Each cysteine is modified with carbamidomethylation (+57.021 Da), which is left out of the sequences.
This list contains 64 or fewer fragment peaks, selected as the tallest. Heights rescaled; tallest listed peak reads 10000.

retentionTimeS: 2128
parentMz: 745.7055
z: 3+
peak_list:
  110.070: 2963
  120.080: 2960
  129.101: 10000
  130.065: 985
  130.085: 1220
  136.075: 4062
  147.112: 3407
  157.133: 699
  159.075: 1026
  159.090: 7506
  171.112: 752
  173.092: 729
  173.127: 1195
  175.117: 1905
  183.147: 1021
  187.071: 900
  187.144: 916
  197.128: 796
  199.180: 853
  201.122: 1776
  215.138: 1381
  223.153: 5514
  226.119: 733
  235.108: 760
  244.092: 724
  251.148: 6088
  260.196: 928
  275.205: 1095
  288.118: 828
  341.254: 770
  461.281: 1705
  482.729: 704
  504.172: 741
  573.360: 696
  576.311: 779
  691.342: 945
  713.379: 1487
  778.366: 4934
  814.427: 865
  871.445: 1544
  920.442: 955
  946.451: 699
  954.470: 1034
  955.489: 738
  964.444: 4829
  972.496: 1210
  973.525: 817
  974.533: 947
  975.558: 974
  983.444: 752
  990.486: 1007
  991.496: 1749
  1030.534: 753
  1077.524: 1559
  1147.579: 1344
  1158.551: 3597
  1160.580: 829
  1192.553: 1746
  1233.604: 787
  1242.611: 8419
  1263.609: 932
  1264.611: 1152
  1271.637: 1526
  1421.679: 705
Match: KLVDAGETGTADLWSDDWKK 99%
Formula: C99H151N25O34
Mass error: +4.1 ppm
Intensity explained: 49%
Cleavages seen: 14 of 19
Order taken from the database: K1-V3, D4-E7
Peak labels: y1 +K at 147.112 | y2 +K at 275.205 | y3 +W at 461.281 | y4 +D at 576.311 | y5 +D at 691.342 | y6 +S at 778.366 | y7 +W at 964.444 | y7++ at 482.729 | y8 +L at 1077.524 | y9 +D at 1192.553 | y10 +A at 1263.609 | y12 +GT at 1421.679 | b3 +KLV at 341.254 | b7 at 713.379 | b8 +T at 814.427 | b9 +G at 871.445 | b10 +T at 972.496 | b12 +AD at 1158.551 | b13 +L at 1271.637 | y1-H2O at 129.101 | y1-NH3 at 130.085 | y7-H2O at 946.451 | b10-H2O at 954.470 | internal-DAG at 244.092 | internal-GET at 288.118 | internal-WSDD at 504.172 | imm(W) at 159.090 | y10 iso1 at 1264.611

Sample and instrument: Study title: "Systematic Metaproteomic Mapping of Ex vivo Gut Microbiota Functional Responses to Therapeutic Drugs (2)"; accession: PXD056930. Experimental condition: organism: human gut metagenome; material: feces (ex vivo cultured gut microbiota). Protein cleavage by trypsin. Run on Orbitrap Exploris 480, fragmented with HCD.